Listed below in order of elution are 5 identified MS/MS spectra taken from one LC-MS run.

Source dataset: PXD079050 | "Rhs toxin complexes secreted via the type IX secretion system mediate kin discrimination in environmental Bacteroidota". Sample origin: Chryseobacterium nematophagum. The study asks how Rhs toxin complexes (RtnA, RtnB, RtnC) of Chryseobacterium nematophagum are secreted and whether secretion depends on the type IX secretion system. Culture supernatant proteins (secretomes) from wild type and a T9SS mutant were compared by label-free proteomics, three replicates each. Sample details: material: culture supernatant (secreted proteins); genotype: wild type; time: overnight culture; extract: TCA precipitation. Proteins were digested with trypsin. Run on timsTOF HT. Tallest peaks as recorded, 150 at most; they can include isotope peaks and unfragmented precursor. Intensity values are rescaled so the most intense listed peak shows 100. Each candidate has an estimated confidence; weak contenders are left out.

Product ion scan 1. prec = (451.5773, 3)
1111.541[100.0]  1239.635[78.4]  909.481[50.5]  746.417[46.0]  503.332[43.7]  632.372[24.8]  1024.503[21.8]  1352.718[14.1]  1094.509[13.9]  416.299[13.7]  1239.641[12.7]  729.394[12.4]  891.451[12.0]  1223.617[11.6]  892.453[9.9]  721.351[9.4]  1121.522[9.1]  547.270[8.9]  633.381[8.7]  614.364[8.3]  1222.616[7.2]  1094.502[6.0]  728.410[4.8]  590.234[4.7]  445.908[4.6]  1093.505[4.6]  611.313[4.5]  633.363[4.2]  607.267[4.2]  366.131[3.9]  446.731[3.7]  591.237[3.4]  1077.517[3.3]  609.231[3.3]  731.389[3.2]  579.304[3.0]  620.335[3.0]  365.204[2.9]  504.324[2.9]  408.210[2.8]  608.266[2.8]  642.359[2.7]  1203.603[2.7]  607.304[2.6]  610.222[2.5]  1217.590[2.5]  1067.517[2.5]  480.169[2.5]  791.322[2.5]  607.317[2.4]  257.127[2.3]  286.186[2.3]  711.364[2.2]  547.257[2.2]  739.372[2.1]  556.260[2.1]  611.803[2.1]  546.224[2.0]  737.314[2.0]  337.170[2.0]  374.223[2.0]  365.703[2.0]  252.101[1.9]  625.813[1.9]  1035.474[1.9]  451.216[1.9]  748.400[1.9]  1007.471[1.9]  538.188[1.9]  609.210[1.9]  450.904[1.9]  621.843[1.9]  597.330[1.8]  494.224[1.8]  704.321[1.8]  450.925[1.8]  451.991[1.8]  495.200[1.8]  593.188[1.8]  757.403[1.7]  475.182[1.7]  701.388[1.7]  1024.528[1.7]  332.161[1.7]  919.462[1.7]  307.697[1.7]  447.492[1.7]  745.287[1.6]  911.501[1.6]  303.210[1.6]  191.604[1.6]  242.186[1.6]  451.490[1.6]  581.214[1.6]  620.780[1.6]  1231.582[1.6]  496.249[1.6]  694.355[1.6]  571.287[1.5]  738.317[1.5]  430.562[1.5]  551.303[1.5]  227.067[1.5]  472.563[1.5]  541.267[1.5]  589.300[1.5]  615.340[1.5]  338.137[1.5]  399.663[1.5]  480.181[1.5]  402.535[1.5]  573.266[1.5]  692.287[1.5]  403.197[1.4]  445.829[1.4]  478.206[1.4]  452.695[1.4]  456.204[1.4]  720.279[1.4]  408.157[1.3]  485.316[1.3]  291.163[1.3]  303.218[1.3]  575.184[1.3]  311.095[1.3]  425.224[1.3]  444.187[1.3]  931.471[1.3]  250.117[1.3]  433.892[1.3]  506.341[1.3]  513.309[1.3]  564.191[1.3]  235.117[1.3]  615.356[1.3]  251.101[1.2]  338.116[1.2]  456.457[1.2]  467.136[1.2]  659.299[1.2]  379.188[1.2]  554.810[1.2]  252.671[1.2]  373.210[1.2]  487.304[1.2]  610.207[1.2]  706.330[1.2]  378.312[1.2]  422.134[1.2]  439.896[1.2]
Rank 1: LKSDYNESLKR (confident, 99%)
Precursor mass error: +0.4 ppm | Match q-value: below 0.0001 | Observed mass: 1351.710 Da
Assigned peaks: 242.186 (b2), 286.186 (y2-NH3), 303.210 (y2), 366.131 (int(SDY)), 416.299 (y3), 445.908 (precursor-NH3³⁺), 446.731 (y7-NH3²⁺), 485.316 (y4-H2O), 494.224 (int(KSDY)), 503.332 (y4), 547.270 (y9-H2O²⁺), 589.300 (b5-H2O), 607.304 (b5), 611.313 (y10-H2O²⁺), 611.803 (y10-NH3²⁺), 614.364 (y5-H2O), 615.340 (y5-NH3), 632.372 (y5), 633.381 (y5 iso1), 704.321 (b6-NH3), 721.351 (b6), 728.410 (y6-H2O), 729.394 (y6-NH3), 746.417 (y6), 909.481 (y7), 1007.471 (y8-NH3), 1024.503 (y8), 1094.509 (y9-NH3), 1111.541 (y9), 1222.616 (y10-NH3), 1239.635 (y10), 1352.718 (precursor)

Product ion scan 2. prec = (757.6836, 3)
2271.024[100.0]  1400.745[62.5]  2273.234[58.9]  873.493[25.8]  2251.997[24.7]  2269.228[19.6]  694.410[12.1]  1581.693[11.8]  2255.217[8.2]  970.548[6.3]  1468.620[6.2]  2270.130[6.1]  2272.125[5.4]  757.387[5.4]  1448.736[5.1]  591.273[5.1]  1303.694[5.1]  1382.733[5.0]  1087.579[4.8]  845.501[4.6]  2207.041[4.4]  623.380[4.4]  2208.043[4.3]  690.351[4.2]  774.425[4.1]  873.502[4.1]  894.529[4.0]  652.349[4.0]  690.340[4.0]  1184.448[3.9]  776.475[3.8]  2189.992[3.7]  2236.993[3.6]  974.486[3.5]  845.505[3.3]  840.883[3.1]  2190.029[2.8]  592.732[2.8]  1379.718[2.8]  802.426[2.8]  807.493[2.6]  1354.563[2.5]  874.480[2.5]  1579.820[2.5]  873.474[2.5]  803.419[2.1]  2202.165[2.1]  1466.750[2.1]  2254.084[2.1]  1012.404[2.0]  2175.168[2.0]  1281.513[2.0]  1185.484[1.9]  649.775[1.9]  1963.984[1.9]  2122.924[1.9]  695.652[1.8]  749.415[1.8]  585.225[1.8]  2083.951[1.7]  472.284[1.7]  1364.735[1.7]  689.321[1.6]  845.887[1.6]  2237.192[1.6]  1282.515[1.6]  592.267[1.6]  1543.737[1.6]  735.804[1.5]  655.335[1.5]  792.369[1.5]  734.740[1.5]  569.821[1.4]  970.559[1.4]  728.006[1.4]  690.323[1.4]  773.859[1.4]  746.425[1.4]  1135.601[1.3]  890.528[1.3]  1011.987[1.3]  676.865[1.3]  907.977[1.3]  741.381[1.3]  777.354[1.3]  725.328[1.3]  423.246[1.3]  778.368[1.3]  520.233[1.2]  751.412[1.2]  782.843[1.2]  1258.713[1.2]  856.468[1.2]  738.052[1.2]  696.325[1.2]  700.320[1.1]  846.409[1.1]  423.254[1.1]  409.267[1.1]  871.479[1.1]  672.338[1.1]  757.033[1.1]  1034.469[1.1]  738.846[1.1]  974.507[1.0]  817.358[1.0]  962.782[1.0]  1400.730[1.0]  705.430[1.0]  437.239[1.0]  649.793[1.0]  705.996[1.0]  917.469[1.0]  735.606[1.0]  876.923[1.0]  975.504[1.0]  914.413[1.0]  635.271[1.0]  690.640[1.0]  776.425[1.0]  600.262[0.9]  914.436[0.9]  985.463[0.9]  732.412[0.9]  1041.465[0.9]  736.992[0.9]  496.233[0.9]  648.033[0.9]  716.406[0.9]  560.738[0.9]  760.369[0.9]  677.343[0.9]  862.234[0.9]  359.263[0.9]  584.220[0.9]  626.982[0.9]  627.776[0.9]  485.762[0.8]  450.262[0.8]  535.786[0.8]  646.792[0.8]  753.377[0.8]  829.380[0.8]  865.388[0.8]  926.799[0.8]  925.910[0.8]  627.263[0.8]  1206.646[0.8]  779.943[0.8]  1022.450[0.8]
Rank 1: WGAEHFHM(ox)GDIGNLVADNSGK (fairly confident, 90%)
Precursor mass error: +5.1 ppm | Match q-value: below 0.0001 | Observed mass: 2270.029 Da
Assigned peaks: 520.233 (y5), 535.786 (y11-NH3²⁺), 591.273 (y6), 592.732 (b10²⁺), 672.338 (y7-H2O), 690.340 (y7), 695.652 (y20³⁺), 782.843 (b14-NH3²⁺), 803.419 (y8), 840.883 (b15²⁺), 845.887 (y16²⁺), 865.388 (b7), 914.436 (y17²⁺), 917.469 (y9), 974.486 (y10), 1012.404 (b8), 1034.469 (b19²⁺), 1087.579 (y11), 1184.448 (b10), 1354.563 (b12), 1468.620 (b13), 1543.737 (y15), 1581.693 (b14), 2271.024 (precursor)

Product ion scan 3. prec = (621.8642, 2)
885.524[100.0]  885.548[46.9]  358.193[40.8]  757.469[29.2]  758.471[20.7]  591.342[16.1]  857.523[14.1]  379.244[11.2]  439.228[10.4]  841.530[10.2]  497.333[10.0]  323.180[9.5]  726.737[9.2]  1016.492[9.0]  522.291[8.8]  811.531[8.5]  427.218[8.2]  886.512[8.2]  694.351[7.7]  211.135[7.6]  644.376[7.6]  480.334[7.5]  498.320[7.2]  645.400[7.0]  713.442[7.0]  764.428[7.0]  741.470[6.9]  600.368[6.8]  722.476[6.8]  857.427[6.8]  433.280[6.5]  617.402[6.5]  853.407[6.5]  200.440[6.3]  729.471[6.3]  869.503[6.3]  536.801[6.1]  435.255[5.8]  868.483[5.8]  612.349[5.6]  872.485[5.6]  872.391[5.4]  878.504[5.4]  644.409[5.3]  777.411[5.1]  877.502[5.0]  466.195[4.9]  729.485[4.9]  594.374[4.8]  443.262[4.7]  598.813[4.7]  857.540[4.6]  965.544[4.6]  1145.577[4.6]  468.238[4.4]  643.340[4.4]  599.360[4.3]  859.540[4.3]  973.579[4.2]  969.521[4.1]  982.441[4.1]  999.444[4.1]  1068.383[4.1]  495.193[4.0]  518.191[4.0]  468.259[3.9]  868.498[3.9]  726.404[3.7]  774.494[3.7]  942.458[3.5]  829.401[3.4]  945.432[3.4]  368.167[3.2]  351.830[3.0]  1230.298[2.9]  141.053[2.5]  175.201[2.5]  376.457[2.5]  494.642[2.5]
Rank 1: RILNFLQPIE (fairly confident, 90%)
Precursor mass error: +0.5 ppm | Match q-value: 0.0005 | Observed mass: 1241.714 Da
Assigned peaks: 358.193 (y3), 379.244 (b6²⁺), 443.262 (b7²⁺), 468.238 (y4-H2O), 644.376 (b5), 729.471 (a6), 757.469 (b6), 758.471 (b6 iso1), 857.523 (a7), 868.498 (b7-NH3), 885.524 (b7), 965.544 (b8-NH3)

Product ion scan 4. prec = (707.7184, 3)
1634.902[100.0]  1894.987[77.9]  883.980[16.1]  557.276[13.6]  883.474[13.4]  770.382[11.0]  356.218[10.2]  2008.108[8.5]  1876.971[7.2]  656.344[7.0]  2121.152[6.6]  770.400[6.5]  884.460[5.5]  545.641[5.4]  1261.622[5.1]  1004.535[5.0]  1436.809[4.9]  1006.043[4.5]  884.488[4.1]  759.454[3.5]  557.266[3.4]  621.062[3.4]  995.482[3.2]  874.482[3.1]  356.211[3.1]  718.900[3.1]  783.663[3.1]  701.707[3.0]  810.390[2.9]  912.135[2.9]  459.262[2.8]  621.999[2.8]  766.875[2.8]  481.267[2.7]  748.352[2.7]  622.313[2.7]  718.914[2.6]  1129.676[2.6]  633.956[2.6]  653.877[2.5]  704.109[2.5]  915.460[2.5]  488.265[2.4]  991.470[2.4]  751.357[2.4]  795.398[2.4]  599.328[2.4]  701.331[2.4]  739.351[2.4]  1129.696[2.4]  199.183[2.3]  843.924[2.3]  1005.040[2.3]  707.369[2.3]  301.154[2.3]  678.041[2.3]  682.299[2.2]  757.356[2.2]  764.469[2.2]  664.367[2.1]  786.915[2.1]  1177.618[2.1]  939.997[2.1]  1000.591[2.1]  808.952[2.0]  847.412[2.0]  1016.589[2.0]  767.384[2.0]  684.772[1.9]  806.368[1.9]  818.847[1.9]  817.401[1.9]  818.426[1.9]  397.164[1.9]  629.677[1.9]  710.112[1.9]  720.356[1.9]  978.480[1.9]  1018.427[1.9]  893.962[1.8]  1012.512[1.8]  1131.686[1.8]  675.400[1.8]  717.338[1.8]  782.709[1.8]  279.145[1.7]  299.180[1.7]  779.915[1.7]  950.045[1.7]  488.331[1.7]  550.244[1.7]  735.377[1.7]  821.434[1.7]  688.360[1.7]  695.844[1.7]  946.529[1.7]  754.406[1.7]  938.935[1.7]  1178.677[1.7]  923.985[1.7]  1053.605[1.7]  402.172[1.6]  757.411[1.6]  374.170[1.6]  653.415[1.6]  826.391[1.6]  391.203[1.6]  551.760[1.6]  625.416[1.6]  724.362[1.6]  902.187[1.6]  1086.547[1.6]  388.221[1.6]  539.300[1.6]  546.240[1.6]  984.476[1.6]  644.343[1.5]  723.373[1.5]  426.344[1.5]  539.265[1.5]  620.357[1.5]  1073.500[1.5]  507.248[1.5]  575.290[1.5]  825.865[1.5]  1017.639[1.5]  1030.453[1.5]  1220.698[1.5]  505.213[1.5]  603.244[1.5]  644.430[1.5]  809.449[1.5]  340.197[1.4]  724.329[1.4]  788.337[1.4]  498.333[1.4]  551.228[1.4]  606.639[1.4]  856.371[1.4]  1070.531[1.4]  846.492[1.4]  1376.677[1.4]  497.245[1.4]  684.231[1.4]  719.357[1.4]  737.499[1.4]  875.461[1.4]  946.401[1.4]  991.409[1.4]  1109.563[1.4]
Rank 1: IIEMPTSGYIEKDLSAILK (confident, 99%)
Precursor mass error: -5.0 ppm | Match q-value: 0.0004 | Observed mass: 2120.133 Da
Assigned peaks: 199.183 (a2), 356.218 (b3), 644.430 (y6), 675.400 (y12²⁺), 701.707 (precursor-H2O³⁺), 718.900 (y13²⁺), 739.351 (b13²⁺), 759.454 (y7), 786.915 (b14-H2O²⁺), 808.952 (y15-H2O²⁺), 809.449 (y15-H2O²⁺ iso1), 874.482 (y16-H2O²⁺), 883.474 (y16²⁺), 883.980 (y16²⁺ iso1), 884.488 (y16²⁺ iso2), 1004.535 (y18²⁺), 1005.040 (y18²⁺ iso1), 1016.589 (y9), 1129.676 (y10), 1436.809 (y13), 1634.902 (y15), 1876.971 (y17-H2O), 1894.987 (y17), 2121.152 (precursor)

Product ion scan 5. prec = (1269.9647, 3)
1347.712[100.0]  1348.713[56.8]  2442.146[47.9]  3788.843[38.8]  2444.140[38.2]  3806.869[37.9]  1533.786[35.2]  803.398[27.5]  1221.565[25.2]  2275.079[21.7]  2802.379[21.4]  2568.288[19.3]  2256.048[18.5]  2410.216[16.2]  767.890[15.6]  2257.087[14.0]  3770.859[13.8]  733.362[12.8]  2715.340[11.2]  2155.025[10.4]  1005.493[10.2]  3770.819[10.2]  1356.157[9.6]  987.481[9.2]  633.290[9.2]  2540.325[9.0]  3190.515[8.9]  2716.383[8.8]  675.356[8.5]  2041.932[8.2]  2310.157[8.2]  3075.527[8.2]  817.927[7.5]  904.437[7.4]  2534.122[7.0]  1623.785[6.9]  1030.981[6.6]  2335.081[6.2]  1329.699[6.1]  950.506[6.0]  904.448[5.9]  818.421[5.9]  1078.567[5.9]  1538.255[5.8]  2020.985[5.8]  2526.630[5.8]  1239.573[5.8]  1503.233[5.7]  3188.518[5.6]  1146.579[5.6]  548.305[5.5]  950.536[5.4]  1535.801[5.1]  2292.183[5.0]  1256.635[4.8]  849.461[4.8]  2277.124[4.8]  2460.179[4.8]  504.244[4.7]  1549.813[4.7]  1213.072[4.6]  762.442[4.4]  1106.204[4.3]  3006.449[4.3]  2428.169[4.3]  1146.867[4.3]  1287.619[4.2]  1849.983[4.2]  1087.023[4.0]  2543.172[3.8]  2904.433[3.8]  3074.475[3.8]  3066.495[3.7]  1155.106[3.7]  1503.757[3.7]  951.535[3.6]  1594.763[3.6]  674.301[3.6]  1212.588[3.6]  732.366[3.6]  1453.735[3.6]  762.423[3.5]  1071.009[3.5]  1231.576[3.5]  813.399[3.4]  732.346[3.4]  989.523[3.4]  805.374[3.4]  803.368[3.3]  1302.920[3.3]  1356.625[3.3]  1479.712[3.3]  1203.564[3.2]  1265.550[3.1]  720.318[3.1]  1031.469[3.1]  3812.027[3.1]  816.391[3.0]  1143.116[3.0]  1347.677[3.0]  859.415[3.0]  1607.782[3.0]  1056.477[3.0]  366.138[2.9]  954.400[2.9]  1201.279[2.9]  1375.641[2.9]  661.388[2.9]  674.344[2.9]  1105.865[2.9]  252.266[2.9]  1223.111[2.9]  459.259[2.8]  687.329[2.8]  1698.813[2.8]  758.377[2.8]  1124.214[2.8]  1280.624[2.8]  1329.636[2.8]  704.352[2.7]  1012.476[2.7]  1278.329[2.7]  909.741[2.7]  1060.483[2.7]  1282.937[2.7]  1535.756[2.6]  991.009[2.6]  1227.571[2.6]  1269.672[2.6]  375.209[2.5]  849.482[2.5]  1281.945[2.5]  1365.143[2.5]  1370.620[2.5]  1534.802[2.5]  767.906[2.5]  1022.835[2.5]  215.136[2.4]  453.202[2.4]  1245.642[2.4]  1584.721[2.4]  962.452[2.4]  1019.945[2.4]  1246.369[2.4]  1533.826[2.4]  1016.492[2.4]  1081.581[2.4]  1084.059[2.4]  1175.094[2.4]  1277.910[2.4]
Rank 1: FQVEEVATTSFGTTGSSTQTLTWPTAQTSTIATGATK picked at isotope +1 (fairly confident, 90%)
Observed mass: 3806.872 Da (M+1 peak)
Assigned peaks: 375.209 (b3), 459.259 (y5-H2O), 504.244 (b4), 548.305 (y6), 633.290 (b5), 661.388 (y7), 732.366 (b6), 762.442 (y8), 803.398 (b7), 817.927 (y16²⁺), 849.461 (y9), 904.437 (b8), 950.506 (y10), 987.481 (b9-H2O), 1005.493 (b9), 1078.567 (y11), 1146.579 (y23-NH3²⁺), 1155.106 (y23²⁺), 1221.565 (b11-H2O), 1239.573 (b11), 1329.699 (y14-H2O), 1347.712 (y14), 1348.713 (y14 iso1), 1533.786 (y15), 1534.802 (y15 iso1), 1538.255 (y31²⁺), 2041.932 (b20-H2O), 2155.025 (b21-H2O), 2256.048 (b22-H2O), 2257.087 (b22-NH3), 2292.183 (y23-NH3), 2410.216 (y24), 2442.146 (b23-H2O), 2460.179 (b23), 2568.288 (y26), 2715.340 (y27), 2802.379 (y28), 3075.527 (y31), 3806.869 (precursor)